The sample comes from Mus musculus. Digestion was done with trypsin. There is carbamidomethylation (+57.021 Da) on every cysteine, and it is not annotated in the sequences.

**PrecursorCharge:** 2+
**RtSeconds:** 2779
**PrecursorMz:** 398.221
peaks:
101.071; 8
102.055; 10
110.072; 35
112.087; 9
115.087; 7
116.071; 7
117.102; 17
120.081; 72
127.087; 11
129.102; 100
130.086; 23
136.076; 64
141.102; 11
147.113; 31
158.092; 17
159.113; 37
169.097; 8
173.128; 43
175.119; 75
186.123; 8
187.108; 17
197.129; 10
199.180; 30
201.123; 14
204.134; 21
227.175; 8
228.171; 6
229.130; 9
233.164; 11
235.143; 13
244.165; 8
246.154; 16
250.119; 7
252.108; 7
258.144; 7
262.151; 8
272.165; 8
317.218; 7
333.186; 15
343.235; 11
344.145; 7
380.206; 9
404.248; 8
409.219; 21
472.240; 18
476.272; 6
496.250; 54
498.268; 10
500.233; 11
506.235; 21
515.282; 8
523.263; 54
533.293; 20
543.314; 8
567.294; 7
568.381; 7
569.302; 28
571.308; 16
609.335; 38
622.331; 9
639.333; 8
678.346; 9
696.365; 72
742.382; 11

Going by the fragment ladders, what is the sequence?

Precursor m/z 398.221 at 2+ works out to 794.427 Da neutral mass.

y-ion series, C-terminus onward, starting at 19.018 (water plus a proton):
y1 175.119: +156.101 = R
y2 246.154: +71.035 = A
y3 333.186: +87.032 = S
y4 496.250: +163.064 = Y
y5 609.335: +113.085 = L/I
y6 696.365: +87.030 = S
MH+ exceeds the last y ion by 99.07, corresponding to V

The matching sequence is VSIYSAR, which has a calculated mass of 794.429 Da. The steps do not tell L from I, so the letters chosen there are not shown by the ladders.

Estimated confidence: firm, 99%
Assigned peaks: y1 175.119 | y6 696.365 | imm Y 136.076 | y4 496.250 | y5 609.335 | a2 159.113 | y1-NH3 158.092 | b2 187.108 | y2 246.154 | y3 333.186 | imm R-NH3 112.087 | y2-NH3 229.130 | b2-H2O 169.097